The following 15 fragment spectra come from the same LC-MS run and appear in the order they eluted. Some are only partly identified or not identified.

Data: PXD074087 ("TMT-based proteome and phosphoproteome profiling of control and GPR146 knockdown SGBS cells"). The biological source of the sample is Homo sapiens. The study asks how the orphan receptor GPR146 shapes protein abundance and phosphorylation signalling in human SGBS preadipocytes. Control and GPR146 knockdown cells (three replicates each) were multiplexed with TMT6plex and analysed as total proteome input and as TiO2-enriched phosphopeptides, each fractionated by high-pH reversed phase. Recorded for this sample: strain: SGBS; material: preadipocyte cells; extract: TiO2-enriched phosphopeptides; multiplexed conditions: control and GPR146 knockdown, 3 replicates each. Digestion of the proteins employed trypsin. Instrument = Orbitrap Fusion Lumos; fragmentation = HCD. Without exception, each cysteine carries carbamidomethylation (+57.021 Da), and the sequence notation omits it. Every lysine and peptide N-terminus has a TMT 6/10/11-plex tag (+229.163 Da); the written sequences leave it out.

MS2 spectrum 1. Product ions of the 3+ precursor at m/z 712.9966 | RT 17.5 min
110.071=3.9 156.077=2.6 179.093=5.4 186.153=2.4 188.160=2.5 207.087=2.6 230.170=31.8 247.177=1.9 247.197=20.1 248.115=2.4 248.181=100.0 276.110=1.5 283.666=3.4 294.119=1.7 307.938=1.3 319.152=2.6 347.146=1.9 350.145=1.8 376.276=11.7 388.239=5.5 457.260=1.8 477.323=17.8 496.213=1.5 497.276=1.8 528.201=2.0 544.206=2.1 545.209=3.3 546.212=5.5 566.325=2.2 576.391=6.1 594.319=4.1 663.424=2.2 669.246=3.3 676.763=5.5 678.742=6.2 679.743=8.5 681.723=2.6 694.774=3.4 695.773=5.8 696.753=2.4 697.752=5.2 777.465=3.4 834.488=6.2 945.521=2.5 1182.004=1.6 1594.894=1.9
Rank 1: ASS(+79.97)HS(+79.97)SQTQGGGSVTK
Conf.: 35%
Not ruled out: ASS(+79.97)HSS(+79.97)QTQGGGSVTK - 30%; ASSHS(+79.97)S(+79.97)QTQGGGSVTK - 15%; ASS(+79.97)HSSQT(+79.97)QGGGSVTK - 10%
Positional isomers that this scan does not fully resolve.
Taxon: Homo sapiens
Explained peaks under the best match: y1 +K at 376.276; y2 +T at 477.323; y3 +V at 576.391; y4 +S at 663.424; y6 +GG at 777.465; y7 +G at 834.488; b2 +AS at 388.239; y8-NH3 at 945.521; b3-H3PO4 at 457.260; b4-H3PO4 at 594.319; imm. H at 110.071; intact tag at 230.170

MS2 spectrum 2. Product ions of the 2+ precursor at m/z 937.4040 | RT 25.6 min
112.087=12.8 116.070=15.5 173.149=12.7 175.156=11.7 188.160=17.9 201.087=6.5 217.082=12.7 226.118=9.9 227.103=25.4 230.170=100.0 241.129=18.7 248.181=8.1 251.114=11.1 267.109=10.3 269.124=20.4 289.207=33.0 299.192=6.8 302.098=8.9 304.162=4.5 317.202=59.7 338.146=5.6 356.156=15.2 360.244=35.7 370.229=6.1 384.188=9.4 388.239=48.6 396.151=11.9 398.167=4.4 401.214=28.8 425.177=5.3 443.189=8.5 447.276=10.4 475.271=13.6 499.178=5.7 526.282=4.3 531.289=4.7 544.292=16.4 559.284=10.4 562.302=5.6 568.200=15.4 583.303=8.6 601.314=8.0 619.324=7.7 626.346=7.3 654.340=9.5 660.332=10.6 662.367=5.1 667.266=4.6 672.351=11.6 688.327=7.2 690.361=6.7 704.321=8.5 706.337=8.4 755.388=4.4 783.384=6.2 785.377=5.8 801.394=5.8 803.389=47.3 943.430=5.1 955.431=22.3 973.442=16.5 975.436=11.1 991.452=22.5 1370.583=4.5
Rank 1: SASS(+79.97)GAEGDVSSEREP
Conf.: 50%
Not ruled out: SASSGAEGDVS(+79.97)SEREP - 35%; SASSGAEGDVSS(+79.97)EREP - 15%
Positional isomers that this scan does not fully resolve.
Taxon: Homo sapiens
Explained peaks under the best match: y1 +P at 116.070; y3 +RE at 401.214; y6 +SSE at 704.321; y7 +V at 803.389; y9 +GD at 975.436; b1 +S at 317.202; b2 +A at 388.239; b3 +S at 475.271; y2-H2O at 227.103; y3-NH3 at 384.188; y7-H2O at 785.377; b2-H2O at 370.229; b4-H3PO4 at 544.292; b5-H3PO4 at 601.314; b6-H3PO4 at 672.351; b7-H3PO4 at 801.394; b9-H3PO4 at 973.442; a1 at 289.207; a2 at 360.244; a3 at 447.276; AE internal at 201.087; SE internal at 217.082; EGD internal at 302.098; imm. R-NH3 at 112.087; intact tag at 230.170

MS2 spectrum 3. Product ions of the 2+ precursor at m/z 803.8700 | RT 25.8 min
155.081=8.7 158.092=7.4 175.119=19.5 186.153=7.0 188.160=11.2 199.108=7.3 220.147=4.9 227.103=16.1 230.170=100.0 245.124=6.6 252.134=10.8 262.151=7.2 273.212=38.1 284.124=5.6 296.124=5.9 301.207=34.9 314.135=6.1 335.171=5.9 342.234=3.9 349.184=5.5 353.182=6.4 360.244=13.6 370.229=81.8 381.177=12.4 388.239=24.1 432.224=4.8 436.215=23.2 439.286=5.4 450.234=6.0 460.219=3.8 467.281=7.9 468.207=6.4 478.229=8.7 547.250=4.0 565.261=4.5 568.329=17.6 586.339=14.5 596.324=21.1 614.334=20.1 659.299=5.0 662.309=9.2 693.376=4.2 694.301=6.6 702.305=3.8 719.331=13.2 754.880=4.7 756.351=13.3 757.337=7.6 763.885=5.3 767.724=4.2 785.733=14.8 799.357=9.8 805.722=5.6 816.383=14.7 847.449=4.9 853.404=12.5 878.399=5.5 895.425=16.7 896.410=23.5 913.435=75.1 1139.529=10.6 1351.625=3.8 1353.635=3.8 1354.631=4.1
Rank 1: AS(+79.97)PEPPGPESSSR
Conf.: 99%
Elemental formula: C61[13C]4H105N17[15N]O27P
Intensity explained: 73%
Taxon: Homo sapiens
Explained peaks: y1 +R at 175.119; y2 +S at 262.151; y3 +S at 349.184; y4 +S at 436.215; y6 +PE at 662.309; y7 +G at 719.331; y8 +P at 816.383; y9 +P at 913.435; y11 +PE at 1139.529; b1 +A at 301.207; b2 +S(+79.97) at 468.207; b3 +P at 565.261; b4 +E at 694.301; y1-NH3 at 158.092; y2-NH3 at 245.124; y7-NH3 at 702.305; y8-NH3 at 799.357; y9-H2O at 895.425; y9-NH3 at 896.410; b2-H3PO4 at 370.229; b3-H3PO4 at 467.281; b3-H2O at 547.250; b4-H3PO4 at 596.324; b5-H3PO4 at 693.376; b7-H3PO4 at 847.449; a1 at 273.212; p-H3PO4++ at 754.880; PG internal at 155.081; PE-CO internal at 199.108; PE internal at 227.103; PPG internal at 252.134; GPE internal at 284.124; PES-H2O internal at 296.124; PES internal at 314.135; EPPG internal at 381.177; PEPPG internal at 478.229; intact tag at 230.170

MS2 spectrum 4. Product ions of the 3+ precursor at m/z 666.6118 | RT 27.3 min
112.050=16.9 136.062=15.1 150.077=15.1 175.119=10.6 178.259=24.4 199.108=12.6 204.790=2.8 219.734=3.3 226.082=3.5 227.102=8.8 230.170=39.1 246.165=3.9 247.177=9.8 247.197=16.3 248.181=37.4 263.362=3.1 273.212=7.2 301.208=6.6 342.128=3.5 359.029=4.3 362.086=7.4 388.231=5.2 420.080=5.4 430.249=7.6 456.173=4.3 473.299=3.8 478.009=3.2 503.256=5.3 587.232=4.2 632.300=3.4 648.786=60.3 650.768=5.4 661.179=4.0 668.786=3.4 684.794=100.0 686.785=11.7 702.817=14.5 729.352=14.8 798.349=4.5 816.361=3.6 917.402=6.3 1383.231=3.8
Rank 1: AEDSDS(+79.97)EPEPEDNVR
Conf.: 55%
Not ruled out: AEDS(+79.97)DSEPEPEDNVR - 35%
Positional isomers that this scan does not fully resolve.
Taxon: Homo sapiens
Explained peaks under the best match: y1 +R at 175.119; y3 +NV at 388.231; y4 +D at 503.256; y6 +PE at 729.352; b1 +A at 301.208; b2 +E at 430.249; b4 +DS at 632.300; b6-H3PO4 at 816.361; a1 at 273.212; intact tag at 230.170

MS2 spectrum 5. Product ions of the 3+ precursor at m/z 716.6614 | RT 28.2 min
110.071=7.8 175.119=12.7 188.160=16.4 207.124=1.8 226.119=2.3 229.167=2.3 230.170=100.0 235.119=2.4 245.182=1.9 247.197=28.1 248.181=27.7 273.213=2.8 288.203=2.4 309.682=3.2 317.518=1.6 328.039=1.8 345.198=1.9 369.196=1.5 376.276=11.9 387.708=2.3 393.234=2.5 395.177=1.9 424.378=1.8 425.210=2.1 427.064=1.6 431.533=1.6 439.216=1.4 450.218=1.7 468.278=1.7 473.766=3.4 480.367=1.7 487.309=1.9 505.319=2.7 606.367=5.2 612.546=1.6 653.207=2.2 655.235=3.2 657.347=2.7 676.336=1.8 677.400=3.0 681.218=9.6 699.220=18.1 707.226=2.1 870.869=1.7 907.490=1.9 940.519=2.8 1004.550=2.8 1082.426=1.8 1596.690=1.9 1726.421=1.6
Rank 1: YS(+79.97)RSSSS(+79.97)PTEATEK
Conf.: 35%
Not ruled out: YS(+79.97)RSSS(+79.97)SPTEATEK - 10%; YS(+79.97)RSS(+79.97)SSPTEATEK - 10%; YSRSSS(+79.97)S(+79.97)PTEATEK - 10%
Positional isomers that this scan does not fully resolve.
Explained peaks under the best match: y1 +K at 376.276; y2 +E at 505.319; y3 +T at 606.367; y4 +A at 677.400; y6 +TE at 907.490; y7 +P at 1004.550; b1 +Y at 393.234; y2-H2O at 487.309; b3-H3PO4++ at 309.682; intact tag at 230.170

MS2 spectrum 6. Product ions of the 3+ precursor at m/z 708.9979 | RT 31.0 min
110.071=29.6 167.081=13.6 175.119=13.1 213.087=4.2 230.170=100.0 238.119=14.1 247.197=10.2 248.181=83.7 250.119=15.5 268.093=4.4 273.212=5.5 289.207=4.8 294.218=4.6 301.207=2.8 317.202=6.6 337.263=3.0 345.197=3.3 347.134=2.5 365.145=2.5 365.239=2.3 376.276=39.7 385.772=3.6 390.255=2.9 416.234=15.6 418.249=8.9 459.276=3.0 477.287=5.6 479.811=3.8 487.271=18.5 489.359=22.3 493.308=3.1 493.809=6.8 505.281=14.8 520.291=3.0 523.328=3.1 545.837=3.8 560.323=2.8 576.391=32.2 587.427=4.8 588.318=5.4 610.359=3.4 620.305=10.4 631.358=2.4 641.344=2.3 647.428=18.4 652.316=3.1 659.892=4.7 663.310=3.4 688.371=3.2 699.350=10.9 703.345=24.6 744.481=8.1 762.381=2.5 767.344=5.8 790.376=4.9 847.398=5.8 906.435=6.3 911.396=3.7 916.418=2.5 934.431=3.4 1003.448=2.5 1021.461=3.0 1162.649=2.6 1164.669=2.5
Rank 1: STSM(+15.99)DSGSSES(+79.97)PASLK
Conf.: 70%
Not ruled out: STSM(+15.99)DSGS(+79.97)SESPASLK - 10%; STSM(+15.99)DSGSS(+79.97)ESPASLK - 10%
Positional isomers that this scan does not fully resolve.
Taxon: Homo sapiens
Explained peaks under the best match: y1 +K at 376.276; y2 +L at 489.359; y3 +S at 576.391; y4 +A at 647.428; y5 +P at 744.481; b1 +S at 317.202; b2 +T at 418.249; b3 +S at 505.281; b4 +M(+15.99) at 652.316; b5 +D at 767.344; b7 +SG at 911.396; b3-H2O at 487.271; b4-CH4SO at 588.318; b5-CH4SO at 703.345; b6-CH4SO at 790.376; b7-CH4SO at 847.398; b8-CH4SO at 934.431; b9-CH4SO at 1021.461; a1 at 289.207; a2 at 390.255; a3 at 477.287; intact tag at 230.170

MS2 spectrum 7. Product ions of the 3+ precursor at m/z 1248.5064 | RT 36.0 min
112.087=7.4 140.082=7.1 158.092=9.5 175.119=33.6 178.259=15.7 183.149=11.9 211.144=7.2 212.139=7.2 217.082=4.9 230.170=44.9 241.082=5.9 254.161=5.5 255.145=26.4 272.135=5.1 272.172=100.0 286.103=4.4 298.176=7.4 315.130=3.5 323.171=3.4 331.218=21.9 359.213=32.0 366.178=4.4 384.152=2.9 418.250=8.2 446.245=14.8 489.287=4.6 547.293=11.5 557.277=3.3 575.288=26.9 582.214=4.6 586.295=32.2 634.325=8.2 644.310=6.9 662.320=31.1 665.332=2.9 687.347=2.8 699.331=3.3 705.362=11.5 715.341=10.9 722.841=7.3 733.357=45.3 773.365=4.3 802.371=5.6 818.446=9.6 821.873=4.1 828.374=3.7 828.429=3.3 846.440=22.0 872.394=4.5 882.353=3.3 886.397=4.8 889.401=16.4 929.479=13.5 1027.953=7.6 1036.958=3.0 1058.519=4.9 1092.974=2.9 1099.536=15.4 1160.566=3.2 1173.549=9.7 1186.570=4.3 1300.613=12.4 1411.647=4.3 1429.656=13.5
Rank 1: ESESALM(+15.99)EDRDES(+79.97)EVS(+79.97)DEGGSPISSEGQEPR
Conf.: 98%
Elemental formula: C139[13C]4H230N39[15N]O71P2S
Intensity explained: 85%
Taxon: Homo sapiens
Explained peaks: y1 +R at 175.119; y2 +P at 272.172; y5 +GQE at 586.295; y6 +E at 715.341; y7 +S at 802.371; y8 +S at 889.401; y10 +PI at 1099.536; y11 +S at 1186.570; y13 +GG at 1300.613; y14 +E at 1429.656; b1 +E at 359.213; b2 +S at 446.245; b3 +E at 575.288; b4 +S at 662.320; b5 +A at 733.357; b6 +L at 846.440; y1-NH3 at 158.092; y2-H2O at 254.161; y2-NH3 at 255.145; y14-H2O at 1411.647; b3-H2O at 557.277; b4-H2O at 644.310; b6-H2O at 828.429; b7-CH4SO at 929.479; b8-CH4SO at 1058.519; b9-CH4SO at 1173.549; a1 at 331.218; a2 at 418.250; a3 at 547.293; a4 at 634.325; a5 at 705.362; a6 at 818.446; PI-CO internal at 183.149; PI internal at 211.144; SE internal at 217.082; DR internal at 272.135; SPI internal at 298.176; EGQ internal at 315.130; imm. R-NH3 at 112.087; intact tag at 230.170

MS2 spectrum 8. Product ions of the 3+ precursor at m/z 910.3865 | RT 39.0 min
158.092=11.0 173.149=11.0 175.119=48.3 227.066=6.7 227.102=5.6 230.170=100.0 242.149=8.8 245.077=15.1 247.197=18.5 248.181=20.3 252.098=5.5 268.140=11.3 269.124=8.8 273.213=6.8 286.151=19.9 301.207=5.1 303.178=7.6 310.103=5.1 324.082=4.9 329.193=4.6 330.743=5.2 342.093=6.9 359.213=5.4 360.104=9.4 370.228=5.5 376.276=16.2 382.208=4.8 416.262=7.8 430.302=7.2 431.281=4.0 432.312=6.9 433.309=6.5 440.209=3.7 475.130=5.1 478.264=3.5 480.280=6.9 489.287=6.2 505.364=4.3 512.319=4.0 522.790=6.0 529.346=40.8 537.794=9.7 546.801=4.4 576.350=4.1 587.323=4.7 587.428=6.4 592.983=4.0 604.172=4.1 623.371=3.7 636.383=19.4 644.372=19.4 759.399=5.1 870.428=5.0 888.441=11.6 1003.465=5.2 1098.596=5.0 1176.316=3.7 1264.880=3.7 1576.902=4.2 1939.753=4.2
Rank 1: KTS(+79.97)SDDES(+79.97)EEDEDDLLQR
Conf.: 40%
Not ruled out: KTSS(+79.97)DDES(+79.97)EEDEDDLLQR - 40%; KT(+79.97)SSDDES(+79.97)EEDEDDLLQR - 20%
Positional isomers that this scan does not fully resolve.
Taxon: Homo sapiens
Explained peaks under the best match: y1 +R at 175.119; y2 +Q at 303.178; y3 +L at 416.262; y4 +L at 529.346; y5 +D at 644.372; y6 +D at 759.399; y7 +E at 888.441; y8 +D at 1003.465; b1 +K at 587.428; y1-NH3 at 158.092; y2-NH3 at 286.151; y4-NH3 at 512.319; y7-H2O at 870.428; b5-H3PO4++ at 480.280; b6-H3PO4++ at 537.794; DDE-H2O internal at 342.093; DDE internal at 360.104; DEDD internal at 475.130; intact tag at 230.170

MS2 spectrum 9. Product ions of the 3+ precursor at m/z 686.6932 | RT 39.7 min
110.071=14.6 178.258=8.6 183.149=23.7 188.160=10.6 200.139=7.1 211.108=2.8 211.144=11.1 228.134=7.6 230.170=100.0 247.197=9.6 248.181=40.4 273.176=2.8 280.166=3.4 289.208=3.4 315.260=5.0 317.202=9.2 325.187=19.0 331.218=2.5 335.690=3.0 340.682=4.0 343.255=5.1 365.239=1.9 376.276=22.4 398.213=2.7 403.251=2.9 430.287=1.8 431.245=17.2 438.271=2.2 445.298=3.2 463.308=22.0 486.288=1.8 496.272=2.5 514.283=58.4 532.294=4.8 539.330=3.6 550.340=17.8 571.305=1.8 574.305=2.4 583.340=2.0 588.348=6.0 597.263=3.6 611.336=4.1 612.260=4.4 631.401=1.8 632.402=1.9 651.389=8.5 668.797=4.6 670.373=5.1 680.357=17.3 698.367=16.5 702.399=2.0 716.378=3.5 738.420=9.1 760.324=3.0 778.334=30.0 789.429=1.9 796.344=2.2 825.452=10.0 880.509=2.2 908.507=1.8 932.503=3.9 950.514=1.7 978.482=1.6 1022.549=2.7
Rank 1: SNT(+79.97)PSPLNLSSTSSK
Conf.: 85%
Not ruled out: SNTPS(+79.97)PLNLSSTSSK - 5%
Positional isomers that this scan does not fully resolve.
Elemental formula: C78[13C]8H147N20[15N]2O33P
Intensity explained: 68%
Taxon: Homo sapiens
Explained peaks under the best match: y1 +K at 376.276; y2 +S at 463.308; y3 +S at 550.340; y4 +T at 651.389; y5 +S at 738.420; y6 +S at 825.452; y9++ +LNL at 583.340; b1 +S at 317.202; b2 +N at 431.245; b3 +T(+79.97) at 612.260; b5 +PS at 796.344; y2-H2O at 445.298; b3-H3PO4 at 514.283; b4-H3PO4 at 611.336; b5-H3PO4 at 698.367; b5-H2O at 778.334; b7-H3PO4 at 908.507; b8-H3PO4 at 1022.549; a1 at 289.208; a2 at 403.251; PL-CO internal at 183.149; LN-CO internal at 200.139; PL internal at 211.144; LN internal at 228.134; PLN internal at 325.187; PLNL internal at 438.271; intact tag at 230.170

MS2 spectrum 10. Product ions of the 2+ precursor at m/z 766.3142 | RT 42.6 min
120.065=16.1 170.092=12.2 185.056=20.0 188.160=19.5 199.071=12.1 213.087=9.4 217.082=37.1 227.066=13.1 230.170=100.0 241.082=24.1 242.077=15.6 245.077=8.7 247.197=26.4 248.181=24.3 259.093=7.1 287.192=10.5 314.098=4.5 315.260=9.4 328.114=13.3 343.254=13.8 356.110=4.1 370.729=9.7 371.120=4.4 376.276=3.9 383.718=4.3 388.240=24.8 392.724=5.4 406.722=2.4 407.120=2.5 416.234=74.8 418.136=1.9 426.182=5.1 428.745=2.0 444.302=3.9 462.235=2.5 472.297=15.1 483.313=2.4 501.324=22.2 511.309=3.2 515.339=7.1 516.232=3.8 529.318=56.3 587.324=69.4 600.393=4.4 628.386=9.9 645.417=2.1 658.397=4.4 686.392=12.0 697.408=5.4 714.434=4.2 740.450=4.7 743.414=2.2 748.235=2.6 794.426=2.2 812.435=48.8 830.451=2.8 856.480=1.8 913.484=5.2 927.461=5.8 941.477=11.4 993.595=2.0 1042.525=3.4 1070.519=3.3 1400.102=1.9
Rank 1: GELVS(+79.97)DEEEDT
Conf.: 99%
Elemental formula: C56[13C]4H96N12[15N]O31P
Intensity explained: 49%
Taxon: Homo sapiens
Explained peaks: y1 +T at 120.065; b1 +G at 287.192; b2 +E at 416.234; b3 +L at 529.318; b4 +V at 628.386; y2-H2O at 217.082; b3-H2O at 511.309; b5-H3PO4 at 697.408; b6-H3PO4 at 812.435; b7-H3PO4 at 941.477; b8-H3PO4 at 1070.519; a2 at 388.240; a3 at 501.324; a4 at 600.393; intact tag at 230.170

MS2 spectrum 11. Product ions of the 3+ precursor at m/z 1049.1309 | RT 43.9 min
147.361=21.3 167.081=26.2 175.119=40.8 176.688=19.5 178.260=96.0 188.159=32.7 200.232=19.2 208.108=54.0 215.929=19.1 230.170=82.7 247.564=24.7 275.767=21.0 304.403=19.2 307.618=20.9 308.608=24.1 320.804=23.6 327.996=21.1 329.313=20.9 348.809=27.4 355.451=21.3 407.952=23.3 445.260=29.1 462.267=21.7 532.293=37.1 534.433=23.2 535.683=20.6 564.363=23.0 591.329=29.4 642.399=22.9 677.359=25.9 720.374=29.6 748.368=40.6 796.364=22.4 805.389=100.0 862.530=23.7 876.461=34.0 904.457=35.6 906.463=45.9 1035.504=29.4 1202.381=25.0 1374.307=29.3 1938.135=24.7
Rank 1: SQSSEGVS(+79.97)SLSSS(+79.97)PSNSLETQSQSLSR
Conf.: 15%
Not ruled out: SQSSEGVSS(+79.97)LSSS(+79.97)PSNSLETQSQSLSR - 15%; SQSSEGVS(+79.97)SLSSSPSNS(+79.97)LETQSQSLSR - 5%; SQSSEGVS(+79.97)S(+79.97)LSSSPSNSLETQSQSLSR - 5%
Positional isomers that this scan does not fully resolve.
Explained peaks under the best match: y1 +R at 175.119; y4 +SLS at 462.267; y6 +SQ at 677.359; y8 +TQ at 906.463; y9 +E at 1035.504; b2 +SQ at 445.260; b3 +S at 532.293; b5 +SE at 748.368; b6 +G at 805.389; b7 +V at 904.457; a5 at 720.374; a7 at 876.461; intact tag at 230.170

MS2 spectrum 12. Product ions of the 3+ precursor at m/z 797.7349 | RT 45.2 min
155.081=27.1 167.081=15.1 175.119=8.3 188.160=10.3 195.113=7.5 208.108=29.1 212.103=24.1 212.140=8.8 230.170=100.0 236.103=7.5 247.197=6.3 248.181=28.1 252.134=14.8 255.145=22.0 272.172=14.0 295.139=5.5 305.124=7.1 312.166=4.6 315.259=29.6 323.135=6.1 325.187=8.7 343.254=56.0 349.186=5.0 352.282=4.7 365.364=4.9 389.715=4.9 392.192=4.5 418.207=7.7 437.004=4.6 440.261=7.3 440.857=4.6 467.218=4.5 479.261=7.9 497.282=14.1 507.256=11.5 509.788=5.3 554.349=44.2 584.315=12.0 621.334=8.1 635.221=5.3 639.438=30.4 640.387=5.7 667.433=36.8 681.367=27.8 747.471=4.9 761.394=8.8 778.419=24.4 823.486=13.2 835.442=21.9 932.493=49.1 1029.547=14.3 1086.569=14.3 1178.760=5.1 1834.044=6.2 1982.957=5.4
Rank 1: LPNLSS(+79.97)PSAEGPPGPPSGPAPR
Conf.: 75%
Not ruled out: LPNLS(+79.97)SPSAEGPPGPPSGPAPR - 20%
Positional isomers that this scan does not fully resolve.
Taxon: Homo sapiens
Explained peaks under the best match: y1 +R at 175.119; y2 +P at 272.172; y4 +PA at 440.261; y5 +G at 497.282; y6 +S at 584.315; y7 +P at 681.367; y8 +P at 778.419; y8++ at 389.715; y9 +G at 835.442; y10 +P at 932.493; y11 +P at 1029.547; y12 +G at 1086.569; b1 +L at 343.254; b3 +PN at 554.349; b4 +L at 667.433; y2-NH3 at 255.145; y8-NH3 at 761.394; b6-H3PO4 at 823.486; a1 at 315.259; a4 at 639.438; GP internal at 155.081; PP internal at 195.113; PN internal at 212.103; GPP internal at 252.134; PNL internal at 325.187; PPGP internal at 349.186; PPSGPA internal at 507.256; intact tag at 230.170

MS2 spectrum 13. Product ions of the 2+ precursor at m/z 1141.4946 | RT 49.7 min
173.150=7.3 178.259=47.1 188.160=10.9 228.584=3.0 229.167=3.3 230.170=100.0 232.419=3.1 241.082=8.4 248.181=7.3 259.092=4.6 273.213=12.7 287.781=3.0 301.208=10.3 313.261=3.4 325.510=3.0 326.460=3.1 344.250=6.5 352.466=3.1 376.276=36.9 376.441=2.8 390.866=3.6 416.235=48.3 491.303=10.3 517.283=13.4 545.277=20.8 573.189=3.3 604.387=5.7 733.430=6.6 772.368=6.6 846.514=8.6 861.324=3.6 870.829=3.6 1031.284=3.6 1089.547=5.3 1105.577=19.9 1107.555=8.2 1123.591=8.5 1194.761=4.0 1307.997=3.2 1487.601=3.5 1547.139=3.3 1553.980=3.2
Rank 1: ADEPS(+79.97)SEES(+79.97)DLEIDK
Conf.: 50%
Not ruled out: ADEPSS(+79.97)EES(+79.97)DLEIDK - 25%; ADEPS(+79.97)S(+79.97)EESDLEIDK - 25%
Positional isomers that this scan does not fully resolve.
Explained peaks under the best match: y1 +K at 376.276; y2 +D at 491.303; y3 +I at 604.387; y4 +E at 733.430; y5 +L at 846.514; b1 +A at 301.208; b2 +D at 416.235; b3 +E at 545.277; a1 at 273.213; a3 at 517.283; intact tag at 230.170

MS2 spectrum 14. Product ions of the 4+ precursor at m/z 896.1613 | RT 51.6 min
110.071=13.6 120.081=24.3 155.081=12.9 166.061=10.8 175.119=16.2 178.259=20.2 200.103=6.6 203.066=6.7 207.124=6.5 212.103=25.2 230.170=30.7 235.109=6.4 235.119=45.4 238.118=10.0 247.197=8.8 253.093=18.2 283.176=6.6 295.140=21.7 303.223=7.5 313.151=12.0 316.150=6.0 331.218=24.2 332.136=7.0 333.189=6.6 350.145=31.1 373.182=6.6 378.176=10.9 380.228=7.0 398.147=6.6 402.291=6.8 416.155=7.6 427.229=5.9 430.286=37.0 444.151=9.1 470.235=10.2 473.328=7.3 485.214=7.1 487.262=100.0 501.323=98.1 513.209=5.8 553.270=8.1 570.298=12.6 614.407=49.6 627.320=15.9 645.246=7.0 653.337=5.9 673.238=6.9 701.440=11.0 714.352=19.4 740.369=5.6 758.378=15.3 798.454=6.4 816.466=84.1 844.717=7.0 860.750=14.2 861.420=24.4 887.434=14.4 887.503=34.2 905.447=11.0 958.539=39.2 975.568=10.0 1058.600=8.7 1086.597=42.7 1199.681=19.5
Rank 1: TVAISDAAQLPHDYCTT(+79.97)PGGTLFSTT(+79.97)PGGTR
Conf.: 50%
Not ruled out: TVAISDAAQLPHDY(+79.97)CTTPGGTLFSTT(+79.97)PGGTR - 15%; TVAISDAAQLPHDYCTTPGGT(+79.97)LFSTT(+79.97)PGGTR - 15%; TVAISDAAQLPHDYCT(+79.97)TPGGTLFSTT(+79.97)PGGTR - 10%
Positional isomers that this scan does not fully resolve.
Taxon: Homo sapiens
Explained peaks under the best match: y1 +R at 175.119; y3 +GT at 333.189; y5 +PG at 487.262; b1 +T at 331.218; b2 +V at 430.286; b3 +A at 501.323; b4 +I at 614.407; b5 +S at 701.440; b6 +D at 816.466; b7 +A at 887.503; b8 +A at 958.539; b9 +Q at 1086.597; b10 +L at 1199.681; y4-NH3 at 373.182; y5-NH3 at 470.235; y6-H3PO4 at 570.298; y8-H3PO4 at 758.378; y9-H3PO4 at 905.447; b6-H2O at 798.454; a1 at 303.223; a2 at 402.291; a3 at 473.328; a9 at 1058.600; PG internal at 155.081; AQ internal at 200.103; SD internal at 203.066; PH-CO internal at 207.124; PGG internal at 212.103; FS internal at 235.109; PH internal at 235.119; HD internal at 253.093; PGGT internal at 313.151; ISD internal at 316.150; PHD internal at 350.145; HDY internal at 416.155; PHDY internal at 513.209; PHDYC internal at 673.238; imm. H at 110.071; imm. F at 120.081; intact tag at 230.170

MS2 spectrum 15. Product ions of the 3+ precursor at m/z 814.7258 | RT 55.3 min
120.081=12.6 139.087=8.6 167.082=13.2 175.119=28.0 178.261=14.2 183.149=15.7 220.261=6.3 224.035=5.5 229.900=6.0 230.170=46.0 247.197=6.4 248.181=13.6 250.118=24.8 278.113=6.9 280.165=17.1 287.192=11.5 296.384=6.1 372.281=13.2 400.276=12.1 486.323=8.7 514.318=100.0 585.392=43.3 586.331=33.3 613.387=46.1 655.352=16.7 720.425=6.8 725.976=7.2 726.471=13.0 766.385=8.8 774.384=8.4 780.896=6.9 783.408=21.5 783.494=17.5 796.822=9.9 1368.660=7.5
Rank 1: GLNVIGASDQS(+79.97)PLQS(+79.97)PSNLR
Conf.: 60%
Not ruled out: GLNVIGAS(+79.97)DQSPLQS(+79.97)PSNLR - 35%
Positional isomers that this scan does not fully resolve.
Taxon: Homo sapiens
Explained peaks under the best match: y1 +R at 175.119; y5 at 586.331; b1 +G at 287.192; b2 +L at 400.276; b3 +N at 514.318; b4 +V at 613.387; b5 +I at 726.471; b6 +G at 783.494; y6-H3PO4 at 655.352; y7-H3PO4 at 783.408; a2 at 372.281; a3 at 486.323; a4 at 585.392; intact tag at 230.170